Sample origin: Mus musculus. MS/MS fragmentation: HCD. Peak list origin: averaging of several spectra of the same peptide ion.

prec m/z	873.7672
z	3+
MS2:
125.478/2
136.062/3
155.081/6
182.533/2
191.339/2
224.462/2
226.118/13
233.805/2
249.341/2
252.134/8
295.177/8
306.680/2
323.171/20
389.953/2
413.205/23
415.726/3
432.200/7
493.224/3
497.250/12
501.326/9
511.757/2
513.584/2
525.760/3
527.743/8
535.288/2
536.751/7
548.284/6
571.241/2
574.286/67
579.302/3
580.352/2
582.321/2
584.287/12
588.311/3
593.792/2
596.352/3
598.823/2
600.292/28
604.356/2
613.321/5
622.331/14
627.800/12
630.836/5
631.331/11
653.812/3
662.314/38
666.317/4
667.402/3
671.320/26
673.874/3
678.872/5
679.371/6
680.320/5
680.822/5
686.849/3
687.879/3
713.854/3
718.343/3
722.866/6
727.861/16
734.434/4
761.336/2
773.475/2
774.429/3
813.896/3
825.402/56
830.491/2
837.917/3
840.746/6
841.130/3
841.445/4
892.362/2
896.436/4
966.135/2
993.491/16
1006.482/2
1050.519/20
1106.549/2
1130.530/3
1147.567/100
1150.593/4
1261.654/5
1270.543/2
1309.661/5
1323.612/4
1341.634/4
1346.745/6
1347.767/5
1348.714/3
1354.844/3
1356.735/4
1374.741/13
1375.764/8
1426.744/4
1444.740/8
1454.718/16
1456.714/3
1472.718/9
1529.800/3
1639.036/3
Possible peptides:
- (itraq4)-LSRPS(ph)YGSISSLPGPAPQPAPC(cam)R (prob. 60%)
- (itraq4)-LSRPSYGS(ph)ISSLPGPAPQPAPC(cam)R (prob. 30%)
- (itraq4)-LSRPSYGSIS(ph)SLPGPAPQPAPC(cam)R (prob. 5%)
Source protein: Natural resistance-associated macrophage protein 1 (Slc11a1, P41251)
Location: 10-32
What each peak is for the leading candidate: 1147.567 = y(11), 574.286 = y(11)^2, 825.402 = y(7), 600.292 = y(5), 671.320 = b(11)-18^2, 413.205 = y(7)^2, 323.171 = int. PQP, 1050.519 = y(10), 993.491 = y(9), 727.861 = b(12)-18^2, 1454.718 = b(12)-18, 1374.741 = b(12)-98, 226.118 = int. PQ, 497.250 = y(9)^2, 627.800 = b(10)-18^2, 584.287 = b(9)-18^2, 631.331 = b(11)-98^2, 501.326 = b(3), 1472.718 = b(12), 1375.764 = b(12)-98 13C, 252.134 = int. PGP, 527.743 = b(8)-18^2, 1444.740 = a(12), 432.200 = y(3), 536.751 = b(8)^2, 548.284 = int. PGPAPQ, 155.081 = int. PG, 1261.654 = b(11)-98, 680.822 = b(11)^2 13C, 680.320 = b(11)^2, 630.836 = y(12)^2, 896.436 = y(8), 1341.634 = b(11)-18, 667.402 = b(5)-98, 525.760 = y(10)^2, 687.879 = b(12)-98^2, 1130.530 = y(11)-17, 813.896 = b(14)^2, 1529.800 = y(15)-18, 837.917 = y(17)-17^2